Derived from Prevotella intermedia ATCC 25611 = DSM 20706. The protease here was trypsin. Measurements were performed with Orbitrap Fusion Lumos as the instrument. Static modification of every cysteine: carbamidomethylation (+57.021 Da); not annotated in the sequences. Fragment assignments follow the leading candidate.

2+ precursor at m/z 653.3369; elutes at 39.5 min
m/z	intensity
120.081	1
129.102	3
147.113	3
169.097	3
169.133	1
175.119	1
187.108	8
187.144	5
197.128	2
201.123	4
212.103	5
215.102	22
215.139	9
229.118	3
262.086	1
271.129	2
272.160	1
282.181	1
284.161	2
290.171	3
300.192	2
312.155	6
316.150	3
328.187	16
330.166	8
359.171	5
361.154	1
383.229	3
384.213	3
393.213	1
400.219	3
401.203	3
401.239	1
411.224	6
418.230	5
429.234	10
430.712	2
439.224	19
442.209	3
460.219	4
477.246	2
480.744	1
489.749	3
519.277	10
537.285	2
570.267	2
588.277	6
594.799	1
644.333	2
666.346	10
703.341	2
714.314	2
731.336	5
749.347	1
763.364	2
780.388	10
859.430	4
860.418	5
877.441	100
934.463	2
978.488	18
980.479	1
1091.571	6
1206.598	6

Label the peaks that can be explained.
147.113 y1 +K, 290.171 y2 +E[Methyl], 418.230 y3 +Q, 519.277 y4 +T, 666.346 y5 +F, 780.388 y6 +N, 877.441 y7 +P, 439.224 y7^2, 978.488 y8 +T, 489.749 y8^2, 1091.571 y9 +L, 1206.598 y10 +D, 215.102 b2 +VD, 328.187 b3 +L, 429.234 b4 +T, 129.102 y1-H2O, 272.160 y2-H2O, 400.219 y3-H2O, 401.203 y3-NH3, 763.364 y6-NH3, 859.430 y7-H2O, 860.418 y7-NH3, 430.712 y7-NH3^2, 480.744 y8-H2O^2, 537.285 y9-H2O^2, 594.799 y10-H2O^2, 411.224 b4-H2O, 187.108 a2, 300.192 a3, 401.239 a4, 644.333 precursor-H2O^2, 187.144 internal LT-CO, 197.128 internal LT-H2O, 201.123 internal DL-CO, 212.103 internal PN, 215.139 internal LT, 229.118 internal DL, 312.155 internal DLT-H2O, 330.166 internal DLT, 359.171 internal PNF, 460.219 internal TPNF, 588.277 internal PNFTQ, 731.336 internal PNFTQE[Methyl], 120.081 F immonium

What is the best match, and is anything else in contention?
VDLTPNFTQE[Methyl]K - probable